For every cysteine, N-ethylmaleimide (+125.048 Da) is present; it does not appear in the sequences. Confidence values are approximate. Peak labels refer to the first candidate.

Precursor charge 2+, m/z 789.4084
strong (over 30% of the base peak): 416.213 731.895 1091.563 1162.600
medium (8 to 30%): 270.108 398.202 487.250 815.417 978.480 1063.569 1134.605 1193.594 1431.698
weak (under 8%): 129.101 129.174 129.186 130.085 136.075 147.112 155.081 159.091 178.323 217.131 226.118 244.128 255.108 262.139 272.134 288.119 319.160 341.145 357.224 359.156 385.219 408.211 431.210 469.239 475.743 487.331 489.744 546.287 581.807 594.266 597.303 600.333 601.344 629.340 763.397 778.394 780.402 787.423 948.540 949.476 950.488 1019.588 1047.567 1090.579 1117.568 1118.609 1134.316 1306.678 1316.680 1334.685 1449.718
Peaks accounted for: 129.101 is y1-H2O | 130.085 is y1-NH3 | 136.075 is Y immonium | 147.112 is y1 | 155.081 is PG internal | 159.091 is W immonium | 226.118 is APG internal | 244.128 is y2-H2O | 255.108 is b2-NH3 | 262.139 is y2 | 270.108 is PGD internal | 272.134 is b2 | 319.160 is y3 | 341.145 is APGD internal | 357.224 is a3 | 385.219 is b3 | 398.202 is y4-H2O | 408.211 is b6++ | 416.213 is y4 | 431.210 is PFW internal | 469.239 is y5-H2O | 487.250 is y5 | 489.744 is b7++ | 546.287 is b8++ | 581.807 is b9++ | 594.266 is PFWY internal | 597.303 is y10++ | 600.333 is y6 | 601.344 is a5 | 629.340 is b5 | 731.895 is y12++ | 763.397 is y7 | 778.394 is PFWYIA internal | 780.402 is parent-H2O++ | 787.423 is a6 | 815.417 is b6 | 949.476 is y8 | 950.488 is a7 | 978.480 is b7 | 1063.569 is a8 | 1091.563 is b8 | 1134.605 is a9 | 1162.600 is b9 | 1193.594 is y10 | 1306.678 is y11 | 1316.680 is b11 | 1431.698 is b12
Peptide matches:
1) DRIPFWYIAPGDK (0.99)
Modified residues: none | Theoretical neutral mass: 1576.8038 Da | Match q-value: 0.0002 | Observed mass: 1576.802 Da | Stretches of unproven order: P4-F5

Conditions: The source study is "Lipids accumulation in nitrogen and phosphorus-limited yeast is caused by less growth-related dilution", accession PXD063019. Organisms in this study: Yarrowia lipolytica and Rhodotorula toruloides. Sample conditions: strain: IFO0880; material: cells; method: label-free data-dependent acquisition, Orbitrap Fusion Lumos. The proteins underwent trypsin digestion. The method of fragmentation was HCD.